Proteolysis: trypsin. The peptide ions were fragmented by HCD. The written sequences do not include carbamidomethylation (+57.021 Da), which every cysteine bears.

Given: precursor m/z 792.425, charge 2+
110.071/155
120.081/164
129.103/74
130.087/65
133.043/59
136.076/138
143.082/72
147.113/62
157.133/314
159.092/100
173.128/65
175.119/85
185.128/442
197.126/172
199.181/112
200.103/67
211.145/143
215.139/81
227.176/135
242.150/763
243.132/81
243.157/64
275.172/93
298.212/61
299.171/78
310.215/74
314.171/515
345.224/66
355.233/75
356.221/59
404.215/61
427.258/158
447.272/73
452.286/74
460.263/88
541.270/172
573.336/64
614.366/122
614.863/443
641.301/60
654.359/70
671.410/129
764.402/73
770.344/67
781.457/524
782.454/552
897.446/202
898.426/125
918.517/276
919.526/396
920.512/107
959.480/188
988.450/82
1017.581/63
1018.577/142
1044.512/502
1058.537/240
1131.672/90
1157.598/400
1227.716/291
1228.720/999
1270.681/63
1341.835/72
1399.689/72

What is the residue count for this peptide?
It contains 14 residues.

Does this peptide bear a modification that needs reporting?
The answer is no.

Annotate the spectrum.
y1	147.113
y3	275.172
y4	404.215
y5	541.270
y6	654.359
y8	897.446
y9	1044.512
y10	1157.598
y11	1270.681
b2	185.128
b3	314.171
b4	427.258
y1-H2O	129.103
y1-NH3	130.087
y7-H2O	764.402
a2	157.133
int(LEL)	356.221
imm. H	110.071
imm. F	120.081

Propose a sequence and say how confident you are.
* ALELLFDQLHEGAK 0.99